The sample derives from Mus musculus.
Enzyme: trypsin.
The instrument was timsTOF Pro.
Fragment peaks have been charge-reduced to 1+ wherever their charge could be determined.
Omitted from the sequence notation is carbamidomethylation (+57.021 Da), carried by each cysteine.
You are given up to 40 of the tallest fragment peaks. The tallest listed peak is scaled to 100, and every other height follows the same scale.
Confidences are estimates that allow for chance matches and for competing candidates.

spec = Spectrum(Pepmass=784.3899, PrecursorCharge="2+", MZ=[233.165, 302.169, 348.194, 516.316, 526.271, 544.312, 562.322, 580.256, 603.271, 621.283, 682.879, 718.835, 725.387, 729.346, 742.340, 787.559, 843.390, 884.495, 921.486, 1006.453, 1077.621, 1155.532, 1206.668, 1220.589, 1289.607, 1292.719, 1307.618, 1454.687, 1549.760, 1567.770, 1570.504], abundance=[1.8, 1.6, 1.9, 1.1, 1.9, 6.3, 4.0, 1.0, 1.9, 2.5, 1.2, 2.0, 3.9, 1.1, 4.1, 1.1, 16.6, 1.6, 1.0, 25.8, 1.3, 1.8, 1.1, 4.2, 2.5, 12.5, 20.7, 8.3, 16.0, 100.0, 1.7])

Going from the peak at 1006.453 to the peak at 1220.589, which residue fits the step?
Gap 214.136: lysine (K) with hydroxyisobutyrylation, residue mass 214.132.

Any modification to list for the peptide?
Yes. Modification(s): hydroxyisobutyrylation on K4.

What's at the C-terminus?
K = lysine.

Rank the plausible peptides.
1. LFSK[hydroxyisobutyryl]YTDTMTFK	good, 90%

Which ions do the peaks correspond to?
233.165 a2 | 302.169 int. SK[hydroxyisobutyryl] | 348.194 b3 | 526.271 y4 | 544.312 b4-H2O | 562.322 b4 | 718.835 y11-H2O++ | 725.387 b5 | 742.340 y6 | 843.390 y7 | 1006.453 y8 | 1155.532 b9-H2O | 1220.589 y9 | 1289.607 y10-H2O | 1307.618 y10 | 1454.687 y11 | 1567.770 precursor

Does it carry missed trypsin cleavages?
No missed cleavages.